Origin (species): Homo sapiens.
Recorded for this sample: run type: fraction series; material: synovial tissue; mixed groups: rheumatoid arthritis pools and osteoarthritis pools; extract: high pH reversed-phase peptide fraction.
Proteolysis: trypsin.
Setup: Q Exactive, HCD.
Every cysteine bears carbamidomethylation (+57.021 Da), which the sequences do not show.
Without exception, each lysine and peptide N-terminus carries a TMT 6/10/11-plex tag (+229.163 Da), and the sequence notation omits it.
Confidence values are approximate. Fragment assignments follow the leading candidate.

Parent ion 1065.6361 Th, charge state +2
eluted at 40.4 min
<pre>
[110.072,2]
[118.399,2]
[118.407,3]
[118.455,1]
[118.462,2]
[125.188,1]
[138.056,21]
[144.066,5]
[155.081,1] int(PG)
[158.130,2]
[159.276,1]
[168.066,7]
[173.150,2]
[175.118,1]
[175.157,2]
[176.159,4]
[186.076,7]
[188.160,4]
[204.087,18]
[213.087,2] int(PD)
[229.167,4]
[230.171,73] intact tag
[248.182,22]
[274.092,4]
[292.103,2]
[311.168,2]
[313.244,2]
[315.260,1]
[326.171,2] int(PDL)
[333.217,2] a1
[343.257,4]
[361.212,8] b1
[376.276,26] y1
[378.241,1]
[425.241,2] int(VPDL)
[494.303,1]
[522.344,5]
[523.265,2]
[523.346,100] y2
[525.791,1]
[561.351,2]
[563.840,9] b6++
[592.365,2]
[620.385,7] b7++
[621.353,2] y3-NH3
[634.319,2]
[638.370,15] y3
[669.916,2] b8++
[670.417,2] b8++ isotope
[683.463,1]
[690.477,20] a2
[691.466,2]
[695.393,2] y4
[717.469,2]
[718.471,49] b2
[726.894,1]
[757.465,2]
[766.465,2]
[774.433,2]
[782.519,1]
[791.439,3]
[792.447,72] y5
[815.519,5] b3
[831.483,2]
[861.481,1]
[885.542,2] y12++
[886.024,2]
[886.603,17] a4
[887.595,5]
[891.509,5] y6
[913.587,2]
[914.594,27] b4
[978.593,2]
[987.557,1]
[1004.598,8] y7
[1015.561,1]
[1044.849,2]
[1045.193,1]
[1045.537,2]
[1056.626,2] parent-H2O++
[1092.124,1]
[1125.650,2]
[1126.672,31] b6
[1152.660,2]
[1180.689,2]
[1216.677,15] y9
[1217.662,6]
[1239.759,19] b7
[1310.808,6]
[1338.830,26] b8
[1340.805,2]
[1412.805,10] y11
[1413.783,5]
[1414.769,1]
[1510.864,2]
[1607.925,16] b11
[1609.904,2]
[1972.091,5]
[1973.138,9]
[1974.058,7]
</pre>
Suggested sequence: MKPVPDLVPGN[Deamidated]FK (prob. 0.99)
Molecular formula: C91[13C]12H167N18[15N]3O24S
Share of listed intensity explained: 71%
Cleavages seen: 11 of 12
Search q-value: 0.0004
Source protein: Fibrinogen alpha chain (FGA, P02671)
Taxon: Homo sapiens
Precursor neutral mass: 2129.258 Da
Order not fixed by the main ion series: P5-D6